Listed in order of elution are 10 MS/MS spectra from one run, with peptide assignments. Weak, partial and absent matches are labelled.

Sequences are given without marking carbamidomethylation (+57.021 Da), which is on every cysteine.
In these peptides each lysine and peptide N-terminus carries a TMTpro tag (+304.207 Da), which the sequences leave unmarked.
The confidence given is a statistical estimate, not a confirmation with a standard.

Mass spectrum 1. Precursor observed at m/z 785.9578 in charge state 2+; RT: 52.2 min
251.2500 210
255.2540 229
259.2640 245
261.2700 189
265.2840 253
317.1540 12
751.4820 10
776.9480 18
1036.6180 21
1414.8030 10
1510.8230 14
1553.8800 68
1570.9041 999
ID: DDATLSGKR (60%) or something else (40%)
Observed mass: 1569.901 Da
Identified fragments: precursor = 1570.9041; precursor-H2O++ = 776.9480; y4 = 751.4820

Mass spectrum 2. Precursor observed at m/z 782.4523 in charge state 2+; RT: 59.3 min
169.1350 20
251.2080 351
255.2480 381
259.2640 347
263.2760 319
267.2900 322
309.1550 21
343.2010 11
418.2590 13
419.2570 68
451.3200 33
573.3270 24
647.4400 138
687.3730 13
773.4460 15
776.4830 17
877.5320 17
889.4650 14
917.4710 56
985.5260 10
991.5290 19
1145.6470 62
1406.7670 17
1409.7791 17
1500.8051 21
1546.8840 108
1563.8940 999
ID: NPGNTEPVK (90%)
Observed mass: 1562.890 Da
Identified fragments: precursor = 1563.8940; y3 = 647.4400; b1 = 419.2570; y8 = 1145.6470; b6 = 917.4710; y1 = 451.3200; b3 = 573.3270; y4 = 776.4830; y5 = 877.5320; precursor-H2O++ = 773.4460; a6 = 889.4650; b4 = 687.3730

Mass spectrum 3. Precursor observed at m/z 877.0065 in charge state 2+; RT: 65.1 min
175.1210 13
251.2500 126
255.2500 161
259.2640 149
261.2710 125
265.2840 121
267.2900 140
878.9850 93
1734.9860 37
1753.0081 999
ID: KLENEVEQR (60%) or something else (40%)
Observed mass: 1751.998 Da
Identified fragments: precursor = 1753.0081; y1 = 175.1210

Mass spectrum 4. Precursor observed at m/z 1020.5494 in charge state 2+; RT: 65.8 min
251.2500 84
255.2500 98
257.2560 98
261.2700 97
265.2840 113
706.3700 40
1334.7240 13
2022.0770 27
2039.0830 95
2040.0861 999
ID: TGGADPSLQQGEGSK (60%) or something else (40%)
Observed mass: 2039.084 Da
Identified fragments: precursor = 2040.0861; b5 = 706.3700; y10 = 1334.7240

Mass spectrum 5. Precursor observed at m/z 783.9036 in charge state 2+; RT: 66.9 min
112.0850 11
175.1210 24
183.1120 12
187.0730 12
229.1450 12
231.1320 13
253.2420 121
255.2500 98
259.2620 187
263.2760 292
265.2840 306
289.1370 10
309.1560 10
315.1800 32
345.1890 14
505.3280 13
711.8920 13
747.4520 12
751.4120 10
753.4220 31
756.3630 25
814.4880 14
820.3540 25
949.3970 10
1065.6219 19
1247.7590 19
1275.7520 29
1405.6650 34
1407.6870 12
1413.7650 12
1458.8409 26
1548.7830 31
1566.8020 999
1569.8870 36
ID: SLLEGEGSSGGGGR (90%)
Observed mass: 1565.793 Da
Identified fragments: precursor = 1566.8020; y10 = 820.3540; y1 = 175.1210; b2 = 505.3280; b4 = 747.4520; immonium R-NH3 = 112.0850; y7++ = 289.1370; y11 = 949.3970

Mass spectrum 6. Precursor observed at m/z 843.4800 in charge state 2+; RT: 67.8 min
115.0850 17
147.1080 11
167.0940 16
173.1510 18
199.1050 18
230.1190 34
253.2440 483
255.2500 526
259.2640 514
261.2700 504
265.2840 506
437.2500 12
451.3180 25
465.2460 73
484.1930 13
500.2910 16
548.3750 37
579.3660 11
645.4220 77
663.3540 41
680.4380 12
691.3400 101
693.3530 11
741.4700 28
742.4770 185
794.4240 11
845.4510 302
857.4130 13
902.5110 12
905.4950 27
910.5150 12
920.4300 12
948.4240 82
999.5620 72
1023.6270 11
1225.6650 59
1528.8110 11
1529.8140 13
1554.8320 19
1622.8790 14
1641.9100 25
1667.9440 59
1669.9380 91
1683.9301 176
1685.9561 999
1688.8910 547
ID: TQELETTQK (90%)
Observed mass: 1684.945 Da
Identified fragments: precursor = 1685.9561; b3 = 663.3540; b5 = 905.4950; y1 = 451.3180; y5 = 910.5150; y3 = 680.4380

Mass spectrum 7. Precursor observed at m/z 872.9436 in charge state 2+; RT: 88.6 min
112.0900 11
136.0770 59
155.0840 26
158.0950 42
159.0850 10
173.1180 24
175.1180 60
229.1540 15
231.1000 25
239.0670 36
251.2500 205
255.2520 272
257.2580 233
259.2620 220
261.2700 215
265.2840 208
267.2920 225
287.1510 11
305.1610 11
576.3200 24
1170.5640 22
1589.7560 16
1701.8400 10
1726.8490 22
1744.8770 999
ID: GPGLYYVDENGTR (60%) or something else (40%)
Observed mass: 1743.873 Da
Identified fragments: precursor = 1744.8770; y1 = 175.1180; immonium Y = 136.0770; y1-NH3 = 158.0950

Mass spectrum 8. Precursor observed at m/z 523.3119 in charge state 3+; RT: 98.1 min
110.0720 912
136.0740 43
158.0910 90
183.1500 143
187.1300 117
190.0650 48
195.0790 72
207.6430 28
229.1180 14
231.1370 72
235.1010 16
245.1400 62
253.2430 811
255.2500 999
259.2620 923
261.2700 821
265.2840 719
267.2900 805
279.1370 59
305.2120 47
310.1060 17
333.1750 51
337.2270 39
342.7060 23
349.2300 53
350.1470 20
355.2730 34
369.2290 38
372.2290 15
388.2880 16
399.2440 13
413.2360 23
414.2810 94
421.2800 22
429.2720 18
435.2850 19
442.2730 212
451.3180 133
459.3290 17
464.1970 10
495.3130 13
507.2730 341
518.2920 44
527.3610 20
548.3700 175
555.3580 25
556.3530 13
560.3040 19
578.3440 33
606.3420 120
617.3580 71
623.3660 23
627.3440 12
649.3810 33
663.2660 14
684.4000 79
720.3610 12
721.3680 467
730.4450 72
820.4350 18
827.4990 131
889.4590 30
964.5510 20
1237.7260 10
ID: SDVDVSLPK (90%)
Observed mass: 1566.914 Da
Identified fragments: b4 = 721.3680; b2 = 507.2730; y2 = 548.3700; y1 = 451.3180; b3 = 606.3420; intact tag = 305.2120; a3 = 578.3440; b6-H2O = 889.4590; b5 = 820.4350
Looks chimeric with: HLEINPDHPIVETLR, charge 4, m/z 522.55; its peaks: y4 = 518.2920; b2 = 555.3580; y5 = 617.3580; b3 = 684.4000; y6 = 730.4450; y7 = 827.4990; y8 = 964.5510

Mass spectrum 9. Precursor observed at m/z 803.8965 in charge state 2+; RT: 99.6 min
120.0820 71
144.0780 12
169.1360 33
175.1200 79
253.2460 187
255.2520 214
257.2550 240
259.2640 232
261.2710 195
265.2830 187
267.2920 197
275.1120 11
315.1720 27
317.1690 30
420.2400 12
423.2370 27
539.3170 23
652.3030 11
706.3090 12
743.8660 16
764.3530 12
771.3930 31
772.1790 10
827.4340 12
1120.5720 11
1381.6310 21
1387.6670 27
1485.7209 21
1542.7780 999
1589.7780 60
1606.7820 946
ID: DFM[Oxidation]IQGGDFTR (90%)
Observed mass: 1605.778 Da
Identified fragments: y1 = 175.1200; immonium F = 120.0820; y3 = 423.2370; a2 = 539.3170; b4 = 827.4340; b1 = 420.2400; b8-CH4SO = 1120.5720; y6 = 652.3030

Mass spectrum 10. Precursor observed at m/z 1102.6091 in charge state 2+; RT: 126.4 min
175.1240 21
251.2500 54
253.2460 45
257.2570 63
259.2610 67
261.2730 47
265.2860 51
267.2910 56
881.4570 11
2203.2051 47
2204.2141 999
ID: TSSAETPTIPLGSAVEAIR (60%) or something else (40%)
Observed mass: 2203.204 Da
Identified fragments: precursor = 2204.2141; b6 = 881.4570

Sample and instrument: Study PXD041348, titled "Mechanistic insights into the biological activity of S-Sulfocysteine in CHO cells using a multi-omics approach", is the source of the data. Sample origin: Cricetulus griseus. Experimental condition: run type: fraction series; strain: CHO-K1 GS; material: cells; extract: tryptic peptides, high pH reversed-phase fraction; fraction: fraction 2. Digestion: trypsin. Spectra from timsTOF Pro.